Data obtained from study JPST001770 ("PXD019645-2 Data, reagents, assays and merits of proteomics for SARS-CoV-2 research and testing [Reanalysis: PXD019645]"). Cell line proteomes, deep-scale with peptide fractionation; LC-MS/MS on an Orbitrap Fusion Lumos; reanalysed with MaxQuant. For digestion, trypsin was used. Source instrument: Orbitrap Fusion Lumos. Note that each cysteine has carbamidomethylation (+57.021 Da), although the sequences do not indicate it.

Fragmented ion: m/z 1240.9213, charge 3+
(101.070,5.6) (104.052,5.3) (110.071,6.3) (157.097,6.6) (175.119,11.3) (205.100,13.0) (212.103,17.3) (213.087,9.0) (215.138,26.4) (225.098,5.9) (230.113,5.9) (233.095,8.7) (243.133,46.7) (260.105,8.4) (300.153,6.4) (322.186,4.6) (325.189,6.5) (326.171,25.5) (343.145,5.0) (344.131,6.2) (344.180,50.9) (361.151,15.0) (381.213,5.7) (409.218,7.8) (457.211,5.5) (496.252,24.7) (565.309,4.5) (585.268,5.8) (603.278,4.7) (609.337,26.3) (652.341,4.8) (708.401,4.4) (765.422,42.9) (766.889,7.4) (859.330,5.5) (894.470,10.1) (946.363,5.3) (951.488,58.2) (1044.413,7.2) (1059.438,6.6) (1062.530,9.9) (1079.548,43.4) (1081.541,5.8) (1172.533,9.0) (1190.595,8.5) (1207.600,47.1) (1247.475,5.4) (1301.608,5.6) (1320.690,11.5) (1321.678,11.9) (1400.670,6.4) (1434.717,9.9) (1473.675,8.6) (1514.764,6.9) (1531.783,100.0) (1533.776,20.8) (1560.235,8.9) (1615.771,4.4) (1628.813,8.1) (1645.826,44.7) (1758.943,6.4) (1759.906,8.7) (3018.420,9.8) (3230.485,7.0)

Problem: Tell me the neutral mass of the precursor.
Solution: Evaluating 3 × (m/z − 1.00728) gives 3719.742 Da.

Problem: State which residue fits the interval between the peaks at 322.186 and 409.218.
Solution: gap=87.032; residue=serine (S); residue mass=87.032

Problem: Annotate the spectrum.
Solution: 175.119 y1, 322.186 y2, 409.218 y3, 496.252 y4, 609.337 y5, 708.401 y6, 765.422 y7, 894.470 y8, 951.488 y9, 1079.548 y10, 1207.600 y11, 1320.690 y12, 1434.717 y13, 1531.783 y14, 1645.826 y15, 243.133 b2, 344.180 b3, 603.278 b5, 1062.530 y10-NH3, 652.341 y12-NH3 2+, 1514.764 y14-NH3, 1628.813 y15-NH3, 1400.670 y26-NH3 2+, 326.171 b3-H2O, 457.211 b4-H2O, 585.268 b5-H2O, 215.138 a2, 157.097 internal GV, 205.100 internal TM-CO, 212.103 internal NP, 225.098 internal SH, 230.113 internal QT, 233.095 internal TM, 260.105 internal MQ, 325.189 internal LNP, 343.145 internal TMQ-H2O, 361.151 internal TMQ, 101.070 imm Q, 104.052 imm M, 110.071 imm H

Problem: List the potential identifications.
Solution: LETMQTAESESAMESHSLLNPNLQQGEGVLSSFR [firm]

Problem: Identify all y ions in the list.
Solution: y1, y2, y3, y4, y5, y6, y7, y8, y9, y10, y11, y12, y13, y14 and y15.

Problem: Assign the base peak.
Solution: Assignment for m/z 1531.783: y14, i.e. the last 14 residues (PNLQQGEGVLSSFR), charge 1+.

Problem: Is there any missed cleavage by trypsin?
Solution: No site was missed.

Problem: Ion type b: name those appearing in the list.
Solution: b2, b3 and b5.